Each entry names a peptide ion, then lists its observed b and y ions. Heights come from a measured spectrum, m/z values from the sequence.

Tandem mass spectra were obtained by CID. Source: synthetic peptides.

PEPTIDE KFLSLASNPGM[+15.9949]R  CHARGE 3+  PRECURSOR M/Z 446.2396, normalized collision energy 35
* 175.1190 [1] y1
* 190.0916 [1] y3++
* 238.6179 [45] y4++
* 238.6470 [45] b4++
* 276.1707 [1] b2
* 295.6394 [15] y5++
* 322.1544 [4] y2
* 330.7076 [24] b6++
* 339.1554 [18] y6++
* 374.2236 [20] b7++
* 374.6740 [20] y7++
* 379.1758 [9] y3
* 389.2547 [6] b3
* 431.2160 [63] y8++
* 431.2451 [63] b8++
* 474.7320 [4] y9++
* 476.2286 [100] y4
* 476.2867 [100] b4
* 479.7715 [4] b9++
* 508.2822 [1] b10++
* 531.2740 [1] y10++
* 589.3708 [17] b5
* 590.2715 [13] y5
* 604.8082 [11] y11++
* 660.4079 [20] b6
* 677.3035 [6] y6
* 747.4399 [9] b7
* 748.3406 [4] y7
* 861.4247 [13] y8
* 861.4828 [13] b8
* 948.4567 [1] y9
* 1061.5408 [1] y10

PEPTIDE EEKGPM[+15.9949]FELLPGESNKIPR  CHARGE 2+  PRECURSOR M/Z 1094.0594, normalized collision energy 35
* 385.2558 [2] y3
* 387.1874 [1] b3
* 444.2089 [1] b4
* 499.2749 [1] y9++
* 513.3508 [2] y4
* 539.2497 [1] b9++
* 541.2617 [1] b5
* 612.3589 [1] y11++
* 627.3937 [2] y5
* 644.3181 [1] b11++
* 676.8802 [1] y12++
* 688.2971 [1] b6
* 714.4257 [9] y6
* 737.3502 [1] b13++
* 750.4145 [1] y13++
* 835.3655 [1] b7
* 843.4683 [1] y7
* 872.4586 [3] y15++
* 900.9693 [15] y16++
* 901.9351 [7] b16++
* 958.4771 [1] b17++
* 964.4081 [1] b8
* 965.0168 [14] y17++
* 997.5425 [100] y9
* 1007.0035 [1] b18++
* 1029.5381 [9] y18++
* 1077.4921 [3] b9
* 1110.6266 [18] y10
* 1190.5762 [8] b10
* 1223.7107 [14] y11
* 1287.6289 [1] b11
* 1344.6504 [1] b12
* 1352.7533 [8] y12
* 1473.6930 [2] b13
* 1499.8217 [6] y13
* 1560.7251 [1] b14
* 1646.8571 [1] y14
* 1674.7679 [1] b15
* 1743.9098 [2] y15
* 1800.9313 [2] y16
* 1802.8629 [1] b16
* 1915.9470 [2] b17
* 1929.0262 [1] y17

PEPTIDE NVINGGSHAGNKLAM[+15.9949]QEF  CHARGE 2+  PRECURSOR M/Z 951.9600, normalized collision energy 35
* 295.1288 [1] y2
* 327.2027 [4] b3
* 423.1874 [3] y3
* 425.7119 [1] b9++
* 441.2456 [1] b4
* 454.2227 [3] b10++
* 570.2228 [9] y4
* 575.2916 [1] b12++
* 631.3033 [12] y11++
* 631.8336 [1] b13++
* 641.2599 [10] y5
* 642.3206 [3] b7
* 667.3522 [3] b14++
* 674.8193 [2] y12++
* 703.3301 [1] y13++
* 731.8408 [5] y14++
* 740.8699 [4] b15++
* 754.3440 [10] y6
* 779.3795 [20] b8
* 788.8622 [19] y15++
* 804.8992 [22] b16++
* 845.4043 [59] y16++
* 850.4166 [23] b9
* 869.4205 [100] b17++
* 882.4390 [13] y7
* 894.9385 [19] y17++
* 907.4380 [21] b10
* 996.4819 [5] y8
* 1021.4810 [12] b11
* 1053.5034 [19] y9
* 1124.5405 [19] y10
* 1149.5759 [15] b12
* 1261.5994 [12] y11
* 1262.6600 [16] b13
* 1333.6971 [46] b14
* 1348.6315 [8] y12
* 1405.6528 [7] y13
* 1462.6743 [8] y14
* 1480.7325 [8] b15
* 1576.7173 [15] y15
* 1689.8013 [4] y16

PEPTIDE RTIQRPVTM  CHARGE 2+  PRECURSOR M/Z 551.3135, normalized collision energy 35
* 250.1530 [6] b4++
* 251.1060 [73] y2
* 258.1561 [8] b2
* 302.1678 [2] y5++
* 328.2036 [67] b5++
* 350.1744 [3] y3
* 366.1971 [10] y6++
* 371.2401 [25] b3
* 422.7391 [3] y7++
* 426.2641 [43] b7++
* 447.2272 [84] y4
* 473.2629 [2] y8++
* 476.7880 [83] b8++
* 499.2987 [53] b4
* 603.3283 [16] y5
* 655.3998 [47] b5
* 731.3868 [20] y6
* 752.4526 [4] b6
* 844.4709 [50] y7
* 851.5210 [1] b7
* 945.5186 [100] y8
* 952.5687 [2] b8

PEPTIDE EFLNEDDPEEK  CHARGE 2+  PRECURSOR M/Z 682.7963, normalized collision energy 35
* 276.1554 [8] y2
* 277.1183 [14] b2
* 390.2024 [4] b3
* 405.1980 [3] y3
* 431.1772 [1] y7++
* 488.1987 [13] y8++
* 502.2508 [96] y4
* 504.2453 [5] b4
* 544.7407 [42] y9++
* 617.2777 [47] y5
* 618.2750 [11] y10++
* 633.2878 [17] b5
* 732.3046 [100] y6
* 748.3148 [6] b6
* 861.3472 [69] y7
* 863.3417 [26] b7
* 960.3945 [1] b8
* 975.3901 [89] y8
* 1088.4742 [33] y9
* 1089.4371 [12] b9
* 1218.4797 [7] b10
* 1235.5426 [1] y10

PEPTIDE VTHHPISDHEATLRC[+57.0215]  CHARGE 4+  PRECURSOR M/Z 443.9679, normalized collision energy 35
* 159.0853 [1] b4+++
* 179.0485 [4] y1
* 201.1234 [7] b2
* 229.1309 [1] b6+++
* 238.1242 [2] b4++
* 258.1415 [3] b7+++
* 275.1443 [10] y4++
* 296.1448 [1] y7+++
* 310.6629 [1] y5++
* 334.4872 [1] y8+++
* 335.1496 [10] y2
* 338.1823 [4] b3
* 342.1702 [11] b9+++
* 343.1927 [7] b6++
* 363.4978 [3] y9+++
* 375.1842 [6] y6++
* 385.1844 [47] b10+++
* 401.1925 [5] y10+++
* 408.8634 [32] b11+++
* 433.5434 [83] y11+++
* 443.7136 [1] y7++
* 444.2221 [1] b8++
* 448.2337 [4] y3
* 475.2412 [15] b4
* 479.2297 [14] y12+++
* 480.2406 [3] b13+++
* 501.2271 [2] y8++
* 512.7516 [23] b9++
* 532.2744 [7] b14+++
* 544.7431 [24] y9++
* 549.2814 [29] y4
* 558.5986 [100] y14+++
* 572.2939 [2] b5
* 577.2729 [5] b10++
* 601.2852 [3] y10++
* 612.7914 [1] b11++
* 620.3185 [36] y5
* 649.8115 [33] y11++
* 663.3153 [1] b12++
* 685.3780 [1] b6
* 718.3410 [13] y12++
* 719.8573 [1] b13++
* 749.3610 [13] y6
* 772.4100 [1] b7
* 886.4200 [1] y7
* 887.4370 [1] b8
* 1024.4958 [1] b9
* 1088.4789 [1] y9
* 1201.5630 [1] y10